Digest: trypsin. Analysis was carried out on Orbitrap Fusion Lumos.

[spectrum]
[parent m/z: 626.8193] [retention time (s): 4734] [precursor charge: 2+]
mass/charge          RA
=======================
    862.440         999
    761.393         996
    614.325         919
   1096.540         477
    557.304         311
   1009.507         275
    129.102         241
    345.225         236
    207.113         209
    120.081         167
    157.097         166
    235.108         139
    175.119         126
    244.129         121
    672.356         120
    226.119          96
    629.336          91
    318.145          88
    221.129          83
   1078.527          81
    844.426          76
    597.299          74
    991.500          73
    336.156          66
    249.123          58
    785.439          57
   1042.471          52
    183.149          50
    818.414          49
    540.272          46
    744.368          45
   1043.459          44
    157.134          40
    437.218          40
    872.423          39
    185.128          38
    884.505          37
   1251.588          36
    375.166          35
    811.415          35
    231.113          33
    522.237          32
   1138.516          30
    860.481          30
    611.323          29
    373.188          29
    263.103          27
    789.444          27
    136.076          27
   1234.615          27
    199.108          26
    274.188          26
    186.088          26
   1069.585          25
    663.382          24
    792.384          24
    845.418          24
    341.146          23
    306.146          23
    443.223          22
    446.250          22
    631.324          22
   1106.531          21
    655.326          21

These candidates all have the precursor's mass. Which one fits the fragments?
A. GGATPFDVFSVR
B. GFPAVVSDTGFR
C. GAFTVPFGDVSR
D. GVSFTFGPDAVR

The answer is D, GVSFTFGPDAVR.

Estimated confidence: 99%
Peak identities:
* 120.081 = immonium F
* 129.102 = a2
* 157.097 = b2
* 175.119 = y1
* 207.113 = internal SF-CO
* 221.129 = internal FT-CO
* 226.119 = b3-H2O
* 231.113 = internal FT-H2O
* 235.108 = internal SF
* 244.129 = b3
* 249.123 = internal FT
* 274.188 = y2
* 306.146 = internal TFG
* 318.145 = internal SFT-H2O
* 336.156 = internal SFT
* 341.146 = internal GPDA
* 345.225 = y3
* 373.188 = b4-H2O
* 443.223 = y4-NH3
* 540.272 = y5-NH3
* 557.304 = y5
* 597.299 = y6-NH3
* 614.325 = y6
* 744.368 = y7-NH3
* 761.393 = y7
* 844.426 = y8-H2O
* 845.418 = y8-NH3
* 862.440 = y8
* 991.500 = y9-H2O
* 1009.507 = y9
* 1078.527 = b11
* 1096.540 = y10